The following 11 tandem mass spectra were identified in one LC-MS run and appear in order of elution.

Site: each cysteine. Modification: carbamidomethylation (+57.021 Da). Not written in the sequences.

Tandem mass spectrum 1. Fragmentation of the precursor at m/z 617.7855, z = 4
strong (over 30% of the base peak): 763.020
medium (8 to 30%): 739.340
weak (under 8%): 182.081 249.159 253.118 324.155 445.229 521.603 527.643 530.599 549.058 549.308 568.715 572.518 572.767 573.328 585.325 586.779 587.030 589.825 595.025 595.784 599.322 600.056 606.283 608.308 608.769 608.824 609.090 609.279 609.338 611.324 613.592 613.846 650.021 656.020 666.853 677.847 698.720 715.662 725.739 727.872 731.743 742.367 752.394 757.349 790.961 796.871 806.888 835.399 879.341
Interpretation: ILDSRGRQVGSYPCGGCHGSAAY (90%)
Annotation:
763.020: b22^3+
739.340: b21^3+
715.662: b20^3+
182.081: y1
253.118: y2
666.853: b12^2+
568.715: y11^2+
530.599: b14^3+
879.341: y9
324.155: y3

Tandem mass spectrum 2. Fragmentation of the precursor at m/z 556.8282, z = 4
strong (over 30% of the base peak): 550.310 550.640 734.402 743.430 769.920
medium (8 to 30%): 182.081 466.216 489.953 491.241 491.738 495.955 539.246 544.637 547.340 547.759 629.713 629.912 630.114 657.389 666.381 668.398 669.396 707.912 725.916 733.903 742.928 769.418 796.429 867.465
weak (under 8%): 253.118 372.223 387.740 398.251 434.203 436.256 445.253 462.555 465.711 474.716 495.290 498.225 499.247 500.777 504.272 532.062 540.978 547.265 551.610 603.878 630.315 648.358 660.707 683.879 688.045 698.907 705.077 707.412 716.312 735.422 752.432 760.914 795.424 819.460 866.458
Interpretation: VKKKTGPPAVTVEDADKLKSL (90%)
Annotation:
550.310: y10-H2O^2+
734.402: y14-H2O^2+
666.381: y19^3+
725.916: b14^2+
669.396: b19^3+
668.398: b13^2+
387.740: y7^2+
603.878: b12^2+
532.062: y20^4+
752.432: b15-H2O^2+
445.253: y8^2+

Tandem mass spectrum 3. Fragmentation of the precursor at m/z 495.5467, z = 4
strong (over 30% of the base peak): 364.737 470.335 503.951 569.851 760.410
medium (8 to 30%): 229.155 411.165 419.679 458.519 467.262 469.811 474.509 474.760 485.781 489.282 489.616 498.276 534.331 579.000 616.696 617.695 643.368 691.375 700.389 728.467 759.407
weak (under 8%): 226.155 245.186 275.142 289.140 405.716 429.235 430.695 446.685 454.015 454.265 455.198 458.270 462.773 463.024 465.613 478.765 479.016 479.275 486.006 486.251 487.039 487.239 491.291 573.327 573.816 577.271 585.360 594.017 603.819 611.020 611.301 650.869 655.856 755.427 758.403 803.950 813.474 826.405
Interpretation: KAALARAAGEKVLDDPKLL (99%)
Annotation:
503.951: b15^3+
470.335: y4
617.695: y18^3+
579.000: b17^3+
700.389: y6
616.696: b18^3+
594.017: y17^3+
454.265: int DPKL
491.291: precursor-NH3^4+
813.474: y7
803.950: b16^2+
465.613: b14^3+
245.186: y2
585.360: y5
755.427: b15^2+

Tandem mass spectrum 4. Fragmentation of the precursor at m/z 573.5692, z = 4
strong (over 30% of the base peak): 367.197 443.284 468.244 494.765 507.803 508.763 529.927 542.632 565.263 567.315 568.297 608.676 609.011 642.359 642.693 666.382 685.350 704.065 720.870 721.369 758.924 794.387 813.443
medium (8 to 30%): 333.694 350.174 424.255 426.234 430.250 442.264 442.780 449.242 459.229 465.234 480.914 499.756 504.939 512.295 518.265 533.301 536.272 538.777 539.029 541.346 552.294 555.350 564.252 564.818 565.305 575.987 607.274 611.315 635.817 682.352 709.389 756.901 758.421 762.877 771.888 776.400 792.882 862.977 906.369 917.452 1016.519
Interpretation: QGVKVSNRLATTPCIVVTGKY (90%)
Annotation:
642.693: b18^3+ 13C
567.315: y5
813.443: b15^2+
609.011: b17^3+ 13C
704.065: b20^3+
642.359: b18^3+
542.632: b15^3+
666.382: y6
367.197: y3
468.244: y4
608.676: b17^3+
756.901: b14^2+
611.315: y11-NH3^2+
862.977: b16^2+
333.694: y6^2+
504.939: b14^3+
350.174: y3-NH3

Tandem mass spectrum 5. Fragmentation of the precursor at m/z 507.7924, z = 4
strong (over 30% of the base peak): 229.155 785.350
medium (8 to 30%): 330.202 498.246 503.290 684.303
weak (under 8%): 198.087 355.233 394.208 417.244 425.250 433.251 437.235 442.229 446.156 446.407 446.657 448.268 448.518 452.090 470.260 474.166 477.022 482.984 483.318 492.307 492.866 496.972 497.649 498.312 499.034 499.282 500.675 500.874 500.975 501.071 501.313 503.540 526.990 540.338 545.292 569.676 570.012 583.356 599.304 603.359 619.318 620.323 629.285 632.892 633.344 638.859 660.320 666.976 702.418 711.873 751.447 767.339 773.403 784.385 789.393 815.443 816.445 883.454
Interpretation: VGVDVAAPRSARPGPAAARPL (90%)
Annotation:
229.155: y2
503.290: precursor-H2O^4+
503.540: precursor-NH3^4+
394.208: int PGPAA
638.859: b13^2+
425.250: y9^2+
470.260: b5
433.251: b9^2+

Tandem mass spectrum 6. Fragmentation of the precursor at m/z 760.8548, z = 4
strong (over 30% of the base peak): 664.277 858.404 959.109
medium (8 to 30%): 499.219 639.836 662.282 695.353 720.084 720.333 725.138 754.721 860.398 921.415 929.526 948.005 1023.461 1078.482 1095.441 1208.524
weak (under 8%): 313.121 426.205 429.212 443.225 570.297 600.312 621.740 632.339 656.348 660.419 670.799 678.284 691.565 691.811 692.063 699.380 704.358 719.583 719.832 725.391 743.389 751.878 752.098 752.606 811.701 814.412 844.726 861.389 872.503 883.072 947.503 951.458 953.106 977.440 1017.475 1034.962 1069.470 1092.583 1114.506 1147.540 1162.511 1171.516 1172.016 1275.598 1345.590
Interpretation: RSIDAGVDASDDQQDITRGREM[+15.9949]VDDLF (90%)
Annotation:
959.109: b26^3+
921.415: b25^3+
1078.482: y18^2+
600.312: b6
844.726: b23^3+
883.072: b24^3+
1172.016: y20^2+ 13C
1034.962: y17^2+
443.225: b9^2+
814.412: b8
699.380: b7
1171.516: y20^2+
1162.511: y20-H2O^2+
811.701: b22^3+

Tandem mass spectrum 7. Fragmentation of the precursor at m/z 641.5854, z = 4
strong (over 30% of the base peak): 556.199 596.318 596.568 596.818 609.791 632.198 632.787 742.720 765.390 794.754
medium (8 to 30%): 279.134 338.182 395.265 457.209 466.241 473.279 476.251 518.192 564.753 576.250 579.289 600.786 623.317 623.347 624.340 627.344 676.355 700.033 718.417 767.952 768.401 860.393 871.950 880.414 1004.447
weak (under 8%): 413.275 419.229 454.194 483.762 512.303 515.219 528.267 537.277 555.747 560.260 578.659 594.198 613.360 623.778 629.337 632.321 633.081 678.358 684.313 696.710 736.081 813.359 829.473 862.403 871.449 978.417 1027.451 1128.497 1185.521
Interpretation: VRPKDLATIIGGDVVSEEM[+15.9949]AQRY (90%)
Annotation:
794.754: b22^3+
742.720: b21^3+
338.182: y2
767.952: b15^2+
718.417: b14^2+
676.355: b19^3+
700.033: b20^3+
564.753: y9^2+
627.344: b18^3+
466.241: y3
512.303: b15^3+
515.219: y8^2+
537.277: y4
555.747: y9-H2O^2+
684.313: y5
813.359: y6
1128.497: y9

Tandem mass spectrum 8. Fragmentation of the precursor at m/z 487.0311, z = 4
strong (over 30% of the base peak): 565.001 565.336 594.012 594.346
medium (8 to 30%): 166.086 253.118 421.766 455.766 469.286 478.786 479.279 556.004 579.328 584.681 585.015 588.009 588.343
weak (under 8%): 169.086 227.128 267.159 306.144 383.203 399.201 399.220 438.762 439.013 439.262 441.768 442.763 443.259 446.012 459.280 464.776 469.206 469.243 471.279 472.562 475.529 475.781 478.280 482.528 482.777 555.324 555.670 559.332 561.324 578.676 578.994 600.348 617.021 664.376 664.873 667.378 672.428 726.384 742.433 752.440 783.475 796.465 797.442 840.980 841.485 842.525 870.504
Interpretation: PLTKDELIAKLKDAGVSF (90%)
Annotation:
594.346: b17^3+ 13C
565.336: b16^3+ 13C
594.012: b17^3+
565.001: b16^3+
253.118: y2
166.086: y1
579.328: y16^3+ 13C
455.766: b8^2+
578.994: y16^3+
482.777: y9^2+
797.442: b7
482.528: precursor-H2O^4+
399.220: b7^2+

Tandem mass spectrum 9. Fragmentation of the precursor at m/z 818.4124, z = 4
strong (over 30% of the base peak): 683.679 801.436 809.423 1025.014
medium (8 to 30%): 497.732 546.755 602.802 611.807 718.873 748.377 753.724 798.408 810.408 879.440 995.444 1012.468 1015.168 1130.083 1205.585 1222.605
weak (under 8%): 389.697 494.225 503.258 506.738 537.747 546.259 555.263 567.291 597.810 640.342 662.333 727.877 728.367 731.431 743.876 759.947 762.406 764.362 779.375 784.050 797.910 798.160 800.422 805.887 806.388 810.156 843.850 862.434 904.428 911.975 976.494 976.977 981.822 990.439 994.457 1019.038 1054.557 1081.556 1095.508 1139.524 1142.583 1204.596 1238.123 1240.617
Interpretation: QVAREPDSEPLPEVLDPEIEDM[+15.9949]IRSVKY (90%)
Annotation:
1025.014: y17^2+
683.679: y17^3+
753.724: y19^3+
1130.083: y19^2+
602.802: b11-H2O^2+
995.444: b9-NH3
1205.585: b11-NH3
1012.468: b9
611.807: b11^2+
1222.605: b11
748.377: y12^2+
546.755: b10-NH3^2+
497.732: b9-H2O^2+
879.440: b16-H2O^2+
1015.168: y26^3+
546.259: b10-H2O^2+
1204.596: b11-H2O
911.975: y15^2+
994.457: b9-H2O
555.263: b10^2+
862.434: y14^2+
1238.123: y21^2+
506.738: b9^2+
389.697: b7-H2O^2+
806.388: y13^2+ 13C
976.494: y16^2+
805.887: y13^2+
1081.556: y18^2+
567.291: b5-NH3
779.375: b7-NH3

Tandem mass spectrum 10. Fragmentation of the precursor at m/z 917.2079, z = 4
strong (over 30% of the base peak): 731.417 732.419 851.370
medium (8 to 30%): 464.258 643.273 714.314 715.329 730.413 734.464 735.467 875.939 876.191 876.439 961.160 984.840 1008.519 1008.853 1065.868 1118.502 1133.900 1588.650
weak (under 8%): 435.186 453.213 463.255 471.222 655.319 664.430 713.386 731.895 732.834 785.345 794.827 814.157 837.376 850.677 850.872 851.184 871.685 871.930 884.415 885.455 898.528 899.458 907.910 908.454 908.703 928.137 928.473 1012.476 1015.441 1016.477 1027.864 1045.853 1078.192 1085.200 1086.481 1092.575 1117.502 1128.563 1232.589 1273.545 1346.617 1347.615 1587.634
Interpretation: ENESEKNKGDSFVPGQATLPGGLKAVQVAAGDGFTF (90%)
Annotation:
1008.853: b30^3+ 13C
984.840: b29^3+
1008.519: b30^3+
1065.868: b32^3+
961.160: b28^3+
714.314: y7
1133.900: b34^3+
643.273: y6
928.473: b27^3+ 13C
785.345: y8
885.455: b26^3+
884.415: y9
1012.476: y10
731.895: y15-H2O^2+
471.222: y4
453.213: y4-H2O
732.834: b13^2+
928.137: b27^3+
1092.575: y23-H2O^2+

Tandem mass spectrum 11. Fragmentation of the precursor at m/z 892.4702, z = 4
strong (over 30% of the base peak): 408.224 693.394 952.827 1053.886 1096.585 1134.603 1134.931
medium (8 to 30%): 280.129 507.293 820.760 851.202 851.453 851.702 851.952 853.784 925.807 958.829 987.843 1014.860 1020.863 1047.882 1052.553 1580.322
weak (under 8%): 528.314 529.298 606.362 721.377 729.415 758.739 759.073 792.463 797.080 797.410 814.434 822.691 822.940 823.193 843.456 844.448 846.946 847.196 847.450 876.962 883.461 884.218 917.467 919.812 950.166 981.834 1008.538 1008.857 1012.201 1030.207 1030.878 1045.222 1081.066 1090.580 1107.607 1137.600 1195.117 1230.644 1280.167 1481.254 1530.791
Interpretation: AAKTEDVVFVQTTSADVAKAAGLDAVDTVSVVKNF (90%)
Annotation:
1134.931: b34^3+ 13C
1096.585: b33^3+
1053.886: b32^3+
693.394: y6
1134.603: b34^3+
408.224: y3
958.829: b29^3+
1020.863: b31^3+
507.293: y4
820.760: b25^3+
853.784: b26^3+
280.129: y2
1580.322: b32^2+
925.807: b28^3+
987.843: b30^3+
1052.553: b21^2+
1008.538: y9
606.362: y5
1137.600: b23^2+
1081.066: b22^2+
759.073: b23^3+ 13C
797.410: b8-NH3
1230.644: b25^2+
1280.167: b26^2+
758.739: b23^3+
792.463: y7
1107.607: y10
1530.791: b31^2+
1481.254: b30^2+
1195.117: b24^2+
797.080: b24^3+
814.434: b8
1090.580: y10-NH3
917.467: b18^2+

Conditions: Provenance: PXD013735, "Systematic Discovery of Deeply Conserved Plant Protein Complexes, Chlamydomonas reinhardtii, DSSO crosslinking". Organism(s): Chlamydomonas reinhardtii. Native lysate fractionated on BioSep SEC-s-4000; fractions crosslinked with 0.5 mM DSSO for 1 h, ultrafiltered, reduced/alkylated, digested with trypsin or chymotrypsin, C18 desalted; Orbitrap Fusion Lumos, 135 min data-dependent MS2 (CID) and MS3 (HCD) crosslink method. Conditions of this sample: run type: fraction series; strain: UTEX 90; material: whole-cell native extract; treatment: DSSO crosslinking (0.5 mM, 1 hour); extract: size exclusion chromatography fraction of native extract; fraction: SEC fraction 14. The protein sample was treated with chymotrypsin for digestion. The mass spectrometer used was Orbitrap Fusion Lumos, with CID as the fragmentation method.